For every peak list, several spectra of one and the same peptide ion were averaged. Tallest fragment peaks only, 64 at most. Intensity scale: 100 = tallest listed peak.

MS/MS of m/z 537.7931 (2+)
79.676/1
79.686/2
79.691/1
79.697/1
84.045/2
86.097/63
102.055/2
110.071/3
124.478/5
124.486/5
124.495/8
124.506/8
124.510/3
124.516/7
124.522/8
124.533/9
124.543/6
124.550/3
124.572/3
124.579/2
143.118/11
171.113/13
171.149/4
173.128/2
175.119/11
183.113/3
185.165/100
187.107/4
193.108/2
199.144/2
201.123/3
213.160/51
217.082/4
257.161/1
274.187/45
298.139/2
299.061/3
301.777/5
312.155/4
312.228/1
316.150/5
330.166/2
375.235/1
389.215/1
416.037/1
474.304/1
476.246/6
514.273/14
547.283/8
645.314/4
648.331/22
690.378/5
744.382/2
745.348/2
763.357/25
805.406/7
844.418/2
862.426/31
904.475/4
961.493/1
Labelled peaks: y1 +R (175.119), y2 +V (274.187), y3 +D (389.215), y4 +S (476.246), y5 +A (547.283), y6 +T (648.331), y7 +D (763.357), y8 +V (862.426), y9 +V (961.493), b2 +LV (213.160), b3 +V (312.228), y2-NH3 (257.161), y7-H2O (745.348), y8-H2O (844.418), a2 (185.165), internal-VV-CO (171.149), internal-VV (199.144), internal-DT (217.082), internal-VDT-H2O (298.139), internal-VDT (316.150), Imm-L/I (86.097)
Ranking:
* LVVDTASDVR (very high, 99%)
PTMs: none | Formula: C45H79N13O17 | Share of listed intensity explained: 69% | Bond coverage: 9 of 9 | Species: Escherichia coli | Residues whose order the peaks leave open: none

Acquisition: The sample was taken from Escherichia coli. Fragmentation used: HCD.